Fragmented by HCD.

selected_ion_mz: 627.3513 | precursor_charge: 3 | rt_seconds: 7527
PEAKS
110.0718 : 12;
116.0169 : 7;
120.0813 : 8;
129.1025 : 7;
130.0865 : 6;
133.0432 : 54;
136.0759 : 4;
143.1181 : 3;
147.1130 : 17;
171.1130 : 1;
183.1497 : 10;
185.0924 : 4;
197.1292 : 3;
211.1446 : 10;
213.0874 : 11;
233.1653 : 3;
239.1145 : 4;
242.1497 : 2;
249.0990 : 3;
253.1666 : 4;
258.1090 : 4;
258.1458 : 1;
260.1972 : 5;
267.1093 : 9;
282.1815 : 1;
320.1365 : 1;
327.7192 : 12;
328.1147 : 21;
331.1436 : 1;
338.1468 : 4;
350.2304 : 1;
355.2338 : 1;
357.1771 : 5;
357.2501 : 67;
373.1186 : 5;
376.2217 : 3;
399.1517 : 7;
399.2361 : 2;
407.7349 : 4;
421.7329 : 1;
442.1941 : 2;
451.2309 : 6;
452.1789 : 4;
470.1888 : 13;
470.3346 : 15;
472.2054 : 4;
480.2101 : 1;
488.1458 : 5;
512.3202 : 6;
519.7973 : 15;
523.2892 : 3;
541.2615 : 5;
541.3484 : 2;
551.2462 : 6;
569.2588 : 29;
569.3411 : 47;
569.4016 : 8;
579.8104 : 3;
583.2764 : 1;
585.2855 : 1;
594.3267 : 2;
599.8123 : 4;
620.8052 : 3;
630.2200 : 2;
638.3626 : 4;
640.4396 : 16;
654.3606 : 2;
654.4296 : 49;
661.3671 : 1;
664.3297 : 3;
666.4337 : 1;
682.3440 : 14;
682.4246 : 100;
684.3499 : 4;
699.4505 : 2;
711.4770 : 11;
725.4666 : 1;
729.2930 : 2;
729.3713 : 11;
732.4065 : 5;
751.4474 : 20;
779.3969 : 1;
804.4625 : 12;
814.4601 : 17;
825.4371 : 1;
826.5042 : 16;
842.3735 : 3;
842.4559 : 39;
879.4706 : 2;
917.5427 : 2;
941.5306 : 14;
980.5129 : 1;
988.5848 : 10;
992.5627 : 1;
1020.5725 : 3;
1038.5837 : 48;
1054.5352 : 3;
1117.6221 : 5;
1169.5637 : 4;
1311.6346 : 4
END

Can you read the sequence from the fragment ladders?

The precursor ion (m/z 627.3513, charge 3+) has a neutral mass of 1879.032 Da.

The y ions, taken from the C-terminus, build up from water plus a proton (19.018):
y1 147.1130: +128.0952 = K
y2 260.1972: +113.0842 = L/I
y3 357.2501: +97.0529 = P
y4 470.3346: +113.0845 = L/I
y5 569.4016: +99.0670 = V
y6 640.4396: +71.0380 = A
y7 711.4770: +71.0374 = A
y8 826.5042: +115.0272 = D
y9 941.5306: +115.0264 = D
y10 1038.5837: +97.0531 = P
MH+ exceeds the last y ion by 841.46, corresponding to an unresolved gap

Beginning at a proton (1.007), read the b ions from the N-terminus:
b ion 399.2361: +398.2288 = an unresolved gap
b ion 512.3202: +113.0841 = L/I
b ion 569.3411: +57.0209 = G
b ion 682.4246: +113.0835 = L/I
b ion 842.4559: +160.0313 = C(+57.02)
b ion 1054.5352: +212.0793 = possibly D + P (order not shown)
b ion 1169.5637: +115.0285 = D
b ion 1311.6346: +142.0709 = a mass that would fit A + A

These singly charged ions give only part of the sequence: <gap 398.2288>LGLC(cam)PDDAAVLPLK. L is written for L/I.

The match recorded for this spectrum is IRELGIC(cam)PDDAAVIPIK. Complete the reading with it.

- IRE: calculated 398.228, observed 398.2288
Its calculated mass is 1879.024 Da, and the precursor gives 1879.032.

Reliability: 99%
Interpreted peaks: {"y1-H2O+": 129.1025, "y1-NH3+": 130.0865, "imm(C(cam))": 133.0432, "internal-LG-CO": 143.1181, "y1+": 147.1130, "internal-LG": 171.1130, "internal-IP-CO": 183.1497, "internal-PD-CO": 185.0924, "internal-IP": 211.1446, "internal-PD": 213.0874, "internal-AAV": 242.1497, "b2-NH3+": 253.1666, "internal-DAA": 258.1090, "y2+": 260.1972, "internal-PDD": 328.1147, "internal-GIC(cam)": 331.1436, "internal-AAVI": 355.2338, "internal-DAAV": 357.1771, "y3+": 357.2501, "internal-C(cam)PD": 373.1186, "internal-PDDA": 399.1517, "b3+": 399.2361, "b7++": 421.7329, "internal-PDDAA": 470.1888, "y4+": 470.3346, "internal-C(cam)PDD": 488.1458, "b4+": 512.3202, "y10++": 519.7973, "a5+": 541.3484, "internal-PDDAAV": 569.2588, "b5+": 569.3411, "y5+": 569.4016, "b10++": 585.2855, "y11++": 599.8123, "b11++": 620.8052, "y6+": 640.4396, "a6+": 654.4296, "b6+": 682.4246, "y7+": 711.4770, "y14-H2O++": 732.4065, "a7+": 814.4601, "b7-NH3+": 825.4371, "y8+": 826.5042, "b7+": 842.4559, "y9+": 941.5306, "y10-H2O+": 1020.5725, "y10+": 1038.5837, "b9+": 1054.5352, "b10+": 1169.5637, "b12+": 1311.6346}